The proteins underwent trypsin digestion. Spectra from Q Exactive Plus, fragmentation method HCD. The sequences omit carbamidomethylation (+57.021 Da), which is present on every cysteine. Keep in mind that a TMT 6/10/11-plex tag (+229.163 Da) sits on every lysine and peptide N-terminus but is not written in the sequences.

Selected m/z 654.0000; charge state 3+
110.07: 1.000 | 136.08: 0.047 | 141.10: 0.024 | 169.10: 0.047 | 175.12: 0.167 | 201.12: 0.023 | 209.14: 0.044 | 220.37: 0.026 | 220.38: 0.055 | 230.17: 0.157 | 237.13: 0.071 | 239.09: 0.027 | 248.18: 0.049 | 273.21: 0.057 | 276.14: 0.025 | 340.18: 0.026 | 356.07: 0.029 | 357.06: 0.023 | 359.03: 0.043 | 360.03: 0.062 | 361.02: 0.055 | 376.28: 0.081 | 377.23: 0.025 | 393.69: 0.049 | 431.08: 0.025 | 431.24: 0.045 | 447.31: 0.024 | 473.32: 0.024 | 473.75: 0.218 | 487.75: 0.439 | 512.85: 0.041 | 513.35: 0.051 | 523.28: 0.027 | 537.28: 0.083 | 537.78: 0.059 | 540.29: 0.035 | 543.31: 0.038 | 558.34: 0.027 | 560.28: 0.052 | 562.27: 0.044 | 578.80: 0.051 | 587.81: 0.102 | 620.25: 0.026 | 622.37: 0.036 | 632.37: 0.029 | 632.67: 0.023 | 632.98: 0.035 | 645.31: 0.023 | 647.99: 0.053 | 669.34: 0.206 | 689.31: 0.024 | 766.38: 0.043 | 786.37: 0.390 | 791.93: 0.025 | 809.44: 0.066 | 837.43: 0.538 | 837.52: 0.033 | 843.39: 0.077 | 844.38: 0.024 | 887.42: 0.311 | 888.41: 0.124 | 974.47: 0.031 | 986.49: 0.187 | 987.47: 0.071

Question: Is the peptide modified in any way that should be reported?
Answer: The answer is no.

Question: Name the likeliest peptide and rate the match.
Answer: FYEPAHVTPEENAAR - 99%

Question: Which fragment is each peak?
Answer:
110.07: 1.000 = imm. H | 136.08: 0.047 = imm. Y | 141.10: 0.024 = internal PA-CO | 169.10: 0.047 = internal PA | 175.12: 0.167 = y1 | 201.12: 0.023 = internal VT | 209.14: 0.044 = internal HV-CO | 220.37: 0.026 = ? | 220.38: 0.055 = ? | 230.17: 0.157 = tag ion | 237.13: 0.071 = internal HV | 239.09: 0.027 = ? | 248.18: 0.049 = ? | 273.21: 0.057 = ? | 276.14: 0.025 = ? | 340.18: 0.026 = ? | 356.07: 0.029 = ? | 357.06: 0.023 = ? | 359.03: 0.043 = ? | 360.03: 0.062 = ? | 361.02: 0.055 = ? | 376.28: 0.081 = ? | 377.23: 0.025 = ? | 393.69: 0.049 = y7^2 | 431.08: 0.025 = ? | 431.24: 0.045 = y4 | 447.31: 0.024 = ? | 473.32: 0.024 = ? | 473.75: 0.218 = ? | 487.75: 0.439 = b6^2 | 512.85: 0.041 = ? | 513.35: 0.051 = ? | 523.28: 0.027 = ? | 537.28: 0.083 = b7^2 | 537.78: 0.059 = ? | 540.29: 0.035 = ? | 543.31: 0.038 = ? | 558.34: 0.027 = ? | 560.28: 0.052 = y5 | 562.27: 0.044 = ? | 578.80: 0.051 = ? | 587.81: 0.102 = b8^2 | 620.25: 0.026 = ? | 622.37: 0.036 = ? | 632.37: 0.029 = ? | 632.67: 0.023 = ? | 632.98: 0.035 = ? | 645.31: 0.023 = ? | 647.99: 0.053 = parent-H2O^3 | 669.34: 0.206 = b3 | 689.31: 0.024 = ? | 766.38: 0.043 = ? | 786.37: 0.390 = y7 | 791.93: 0.025 = ? | 809.44: 0.066 = a5 | 837.43: 0.538 = b5 | 837.52: 0.033 = ? | 843.39: 0.077 = ? | 844.38: 0.024 = ? | 887.42: 0.311 = y8 | 888.41: 0.124 = ? | 974.47: 0.031 = ? | 986.49: 0.187 = y9 | 987.47: 0.071 = ?

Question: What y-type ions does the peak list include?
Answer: y1, y4, y5, y7, y8 and y9.

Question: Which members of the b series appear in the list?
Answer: b3, b5, b6, b7 and b8.